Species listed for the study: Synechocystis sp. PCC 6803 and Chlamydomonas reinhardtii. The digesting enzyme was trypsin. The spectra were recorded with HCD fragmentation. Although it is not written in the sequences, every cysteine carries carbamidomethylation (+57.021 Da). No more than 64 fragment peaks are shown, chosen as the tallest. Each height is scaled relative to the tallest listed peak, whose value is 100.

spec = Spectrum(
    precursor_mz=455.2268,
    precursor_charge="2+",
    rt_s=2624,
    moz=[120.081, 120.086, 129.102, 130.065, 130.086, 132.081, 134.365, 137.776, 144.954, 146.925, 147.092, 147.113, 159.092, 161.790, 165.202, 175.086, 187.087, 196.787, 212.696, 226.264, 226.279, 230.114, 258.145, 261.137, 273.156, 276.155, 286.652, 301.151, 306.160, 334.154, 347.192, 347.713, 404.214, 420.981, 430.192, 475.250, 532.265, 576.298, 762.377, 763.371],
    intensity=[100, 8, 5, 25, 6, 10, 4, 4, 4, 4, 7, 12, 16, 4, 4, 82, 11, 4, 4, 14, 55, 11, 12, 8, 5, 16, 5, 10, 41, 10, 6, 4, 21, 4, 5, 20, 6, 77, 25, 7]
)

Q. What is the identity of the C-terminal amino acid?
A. Lysine (K).

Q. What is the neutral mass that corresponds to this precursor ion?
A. 908.439 Da, calculated as (m/z − 1.00728) × 2.

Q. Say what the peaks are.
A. {"imm(F)": 120.081, "y(1)-H2O": 129.102, "y(1)-NH3": 130.086, "y(1)": 147.113, "imm(W)": 159.092, "internal-TAG": 230.114, "y(2)-H2O": 258.145, "y(2)": 276.155, "internal-TAGA": 301.151, "a(2)": 306.160, "b(2)": 334.154, "y(3)": 347.192, "y(4)": 404.214, "y(5)": 475.250, "y(6)": 576.298, "y(7)": 762.377}

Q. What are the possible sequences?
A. FWTAGAEK, 0.99